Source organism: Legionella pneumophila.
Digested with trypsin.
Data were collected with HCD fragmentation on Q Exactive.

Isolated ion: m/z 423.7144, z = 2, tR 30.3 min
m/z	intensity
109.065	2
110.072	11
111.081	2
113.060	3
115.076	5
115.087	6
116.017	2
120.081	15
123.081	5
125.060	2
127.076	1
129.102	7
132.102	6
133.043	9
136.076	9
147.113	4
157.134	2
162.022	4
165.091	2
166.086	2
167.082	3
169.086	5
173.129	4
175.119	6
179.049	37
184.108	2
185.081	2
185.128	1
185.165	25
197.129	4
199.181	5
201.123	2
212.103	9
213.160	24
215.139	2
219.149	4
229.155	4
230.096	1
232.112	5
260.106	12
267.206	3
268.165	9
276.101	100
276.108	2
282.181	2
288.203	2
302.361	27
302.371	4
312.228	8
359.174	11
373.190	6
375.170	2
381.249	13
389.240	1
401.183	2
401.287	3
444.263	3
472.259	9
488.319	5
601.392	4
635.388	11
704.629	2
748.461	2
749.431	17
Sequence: VLVC(cam)VPC(cam)
Match confidence: 0.95
Not ruled out: none
Mods: carbamidomethylation on C4 and carbamidomethylation on C7; Chemical formula: C36H63N9O10S2; Theoretical neutral mass: 845.4139 Da; Precursor error: +0.4 ppm; Protein's organism: Legionella pneumophila; Cleavage: one end was not made by the enzyme; Order not shown by the fragments: V1-L2
Interpreted peaks: 133.04 imm C(cam), 179.05 y1, 185.17 a2, 197.13 VP internal, 213.16 b2, 232.11 VC(cam)-CO internal, 260.11 VC(cam) internal, 276.10 y2, 312.23 b3, 359.17 VC(cam)V internal, 373.19 LVC(cam) internal, 375.17 y3, 444.26 a4, 472.26 b4